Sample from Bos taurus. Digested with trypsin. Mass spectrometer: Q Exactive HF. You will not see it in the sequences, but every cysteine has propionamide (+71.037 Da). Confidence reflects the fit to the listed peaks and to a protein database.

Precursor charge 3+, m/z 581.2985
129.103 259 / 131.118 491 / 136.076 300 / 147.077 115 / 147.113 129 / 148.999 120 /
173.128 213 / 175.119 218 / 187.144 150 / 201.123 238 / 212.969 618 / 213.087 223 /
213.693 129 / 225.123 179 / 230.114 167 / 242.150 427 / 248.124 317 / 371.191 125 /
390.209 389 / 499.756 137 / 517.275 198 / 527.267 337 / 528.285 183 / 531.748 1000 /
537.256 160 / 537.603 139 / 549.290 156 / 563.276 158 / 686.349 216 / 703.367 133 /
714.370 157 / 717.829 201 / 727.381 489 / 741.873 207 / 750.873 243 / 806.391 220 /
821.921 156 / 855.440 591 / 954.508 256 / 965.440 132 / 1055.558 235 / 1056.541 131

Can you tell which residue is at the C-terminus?
Arginine, written R.

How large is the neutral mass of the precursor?
Taking the proton mass 1.00728 off the m/z and then multiplying by 3 gives 1740.874 Da.

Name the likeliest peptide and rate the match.
  LQESTQTVQSLHGSAR [high, 99%]

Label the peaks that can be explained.
175.12	y1 +R
390.21	y4 +GSA
527.27	y5 +H
727.38	y7 +SL
855.44	y8 +Q
954.51	y9 +V
1055.56	y10 +T
528.29	y10++
686.35	y13++ +STQ
750.87	y14++ +E
242.15	b2 +LQ
371.19	b3 +E
741.87	y14-H2O++
806.39	y15-NH3++
225.12	b2-NH3
173.13	internal-TV-CO
201.12	internal-TV
230.11	internal-TQ

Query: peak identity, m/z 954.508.
You are looking at y9 at m/z 954.508, which corresponds to the last 9 residues (VQSLHGSAR), charge 1+.

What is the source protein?
Serine/threonine-protein kinase MRCK beta (CDC42BPB, E1BP72), residues 461 to 476.